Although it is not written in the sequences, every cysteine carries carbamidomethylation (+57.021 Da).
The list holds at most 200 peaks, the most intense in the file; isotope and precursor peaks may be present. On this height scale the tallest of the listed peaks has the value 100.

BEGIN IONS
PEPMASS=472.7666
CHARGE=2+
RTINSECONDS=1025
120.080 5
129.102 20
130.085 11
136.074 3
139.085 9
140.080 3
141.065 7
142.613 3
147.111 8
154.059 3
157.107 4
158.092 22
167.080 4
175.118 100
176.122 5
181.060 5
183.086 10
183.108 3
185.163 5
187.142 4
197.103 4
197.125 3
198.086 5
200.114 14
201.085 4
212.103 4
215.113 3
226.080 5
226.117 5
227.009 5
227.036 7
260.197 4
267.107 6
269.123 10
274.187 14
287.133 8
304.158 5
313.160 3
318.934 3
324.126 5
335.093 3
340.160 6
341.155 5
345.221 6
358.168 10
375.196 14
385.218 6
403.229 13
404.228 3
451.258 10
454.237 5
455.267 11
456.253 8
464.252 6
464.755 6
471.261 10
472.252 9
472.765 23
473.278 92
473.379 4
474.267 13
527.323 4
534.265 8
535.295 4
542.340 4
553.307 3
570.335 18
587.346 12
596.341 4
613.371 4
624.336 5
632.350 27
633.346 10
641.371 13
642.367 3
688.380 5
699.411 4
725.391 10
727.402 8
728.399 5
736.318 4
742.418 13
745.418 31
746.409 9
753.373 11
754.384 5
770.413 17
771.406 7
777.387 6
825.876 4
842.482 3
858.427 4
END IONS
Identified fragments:
y1 175.118
y2 304.158
y3 375.196
y5 587.346
y7 745.418
b1 200.114
b5 570.335
b6 641.371
b7 770.413
y1-H2O 157.107
y1-NH3 158.092
y2-NH3 287.133
y3-NH3 358.168
y4-H2O 456.253
y7-H2O 727.402
b3-NH3 341.155
b4-NH3 454.237
b5-NH3 553.307
a5 542.340
a7 742.418
p-NH3++ 464.252
p++ 472.765
AE internal 201.085
y1 isotope 176.122
p-NH3++ isotope 464.755
y7-H2O isotope 728.399
Call: (carb)-RGTLVAER
Assignment confidence: 0.90
Could also be: nothing close
PTMs: carbamylation on the N-terminus; Precursor error: -1.4 ppm; Bonds covered: 5 of 7; Protein match: Coronin-1B (CORO1B, Q9BR76); Protein positions: 207-214; Neutral mass: 943.519 Da; Residues the ladder does not order: G2-T3, L4-V5

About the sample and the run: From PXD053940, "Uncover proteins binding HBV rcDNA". The sample analysed here came from Homo sapiens. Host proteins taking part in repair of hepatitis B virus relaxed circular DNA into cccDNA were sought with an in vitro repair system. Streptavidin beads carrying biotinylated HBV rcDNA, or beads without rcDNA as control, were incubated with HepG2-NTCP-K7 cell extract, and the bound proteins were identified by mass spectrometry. The sample: strain: HepG2-NTCP-K7; material: cell extract; time: 5 min; extract: streptavidin bead pull-down, urea elution. The proteins were cleaved with trypsin. Peptides were fragmented with HCD and the spectra were recorded on Orbitrap Exploris 480.